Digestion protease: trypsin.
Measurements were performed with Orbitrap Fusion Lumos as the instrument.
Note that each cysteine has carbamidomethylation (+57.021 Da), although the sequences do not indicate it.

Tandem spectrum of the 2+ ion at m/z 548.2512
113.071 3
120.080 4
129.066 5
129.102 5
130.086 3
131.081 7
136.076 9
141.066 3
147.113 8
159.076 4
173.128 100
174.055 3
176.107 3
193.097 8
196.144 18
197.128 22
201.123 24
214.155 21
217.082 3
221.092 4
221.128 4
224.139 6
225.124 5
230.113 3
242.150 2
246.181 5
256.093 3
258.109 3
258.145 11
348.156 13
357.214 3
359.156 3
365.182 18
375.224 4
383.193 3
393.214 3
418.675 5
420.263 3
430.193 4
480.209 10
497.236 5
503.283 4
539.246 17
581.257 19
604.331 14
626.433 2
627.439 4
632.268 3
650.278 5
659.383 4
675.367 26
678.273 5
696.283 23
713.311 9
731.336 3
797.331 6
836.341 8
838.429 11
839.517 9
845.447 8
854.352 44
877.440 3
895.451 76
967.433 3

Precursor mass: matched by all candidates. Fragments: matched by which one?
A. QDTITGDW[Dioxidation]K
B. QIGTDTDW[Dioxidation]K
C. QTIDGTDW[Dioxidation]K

B fits best. Matched b and y fragment ions: 4 for A, 9 for B and 6 for C.

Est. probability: 0.90
Fragment ions: y7 (854.352); y5 (696.283); a2 (214.155); y4 (581.257); y2 (365.182); prec-H2O^2 (539.246); y2-NH3 (348.156); y3 (480.209); b7-H2O (713.311); y1 (147.113); y7-H2O (836.341); b2-H2O (224.139); y6 (797.331); b5-H2O (497.236); b2-NH3 (225.124); y5-H2O (678.273); y1-H2O (129.102); y7-H2O^2 (418.675); y1-NH3 (130.086); y8 (967.433); b4-NH3 (383.193); b2 (242.150)